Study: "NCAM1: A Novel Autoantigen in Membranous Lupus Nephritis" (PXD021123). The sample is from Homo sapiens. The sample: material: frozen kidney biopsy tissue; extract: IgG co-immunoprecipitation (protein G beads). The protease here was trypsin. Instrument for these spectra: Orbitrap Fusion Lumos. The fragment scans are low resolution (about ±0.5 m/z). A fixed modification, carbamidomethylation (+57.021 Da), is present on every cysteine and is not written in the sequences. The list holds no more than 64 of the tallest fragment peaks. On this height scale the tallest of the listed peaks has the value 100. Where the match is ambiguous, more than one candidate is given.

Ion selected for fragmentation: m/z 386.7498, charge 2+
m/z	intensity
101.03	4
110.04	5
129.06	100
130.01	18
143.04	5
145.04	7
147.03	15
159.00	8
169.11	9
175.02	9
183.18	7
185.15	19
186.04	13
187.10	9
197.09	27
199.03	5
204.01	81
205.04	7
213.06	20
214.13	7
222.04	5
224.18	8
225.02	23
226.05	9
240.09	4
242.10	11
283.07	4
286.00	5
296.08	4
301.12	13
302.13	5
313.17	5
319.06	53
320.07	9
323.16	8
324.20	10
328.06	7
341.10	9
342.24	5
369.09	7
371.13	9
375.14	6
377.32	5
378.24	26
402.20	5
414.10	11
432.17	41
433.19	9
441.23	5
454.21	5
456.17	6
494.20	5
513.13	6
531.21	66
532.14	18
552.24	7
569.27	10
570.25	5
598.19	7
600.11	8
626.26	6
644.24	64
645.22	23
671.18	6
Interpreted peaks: y1+ +K = 147.03; y2+ +G = 204.01; y4+ +EV = 432.17; y5+ +V = 531.21; y6+ +L = 644.24; b2+ +KL = 242.10; b3+ +V = 341.10; b5+ +EV = 569.27; y1-H2O+ = 129.06; y4-H2O+ = 414.10; y5-H2O+ = 513.13; b2-H2O+ = 224.18; b2-NH3+ = 225.02; b3-H2O+ = 323.16; b3-NH3+ = 324.20; b5-NH3+ = 552.24; a1+ = 101.03; a3+ = 313.17; y4+ isotope = 433.19; y5+ isotope = 532.14; b5+ isotope = 570.25; y6+ isotope = 645.22
Hits: {"KLVEVGK": "likely, 80%", "KILDVGK": "unlikely, 15%", "KLVPSTK": "unlikely, 5%"}
Another sequence also explains some of the peaks.
Measured neutral mass: 771.485 Da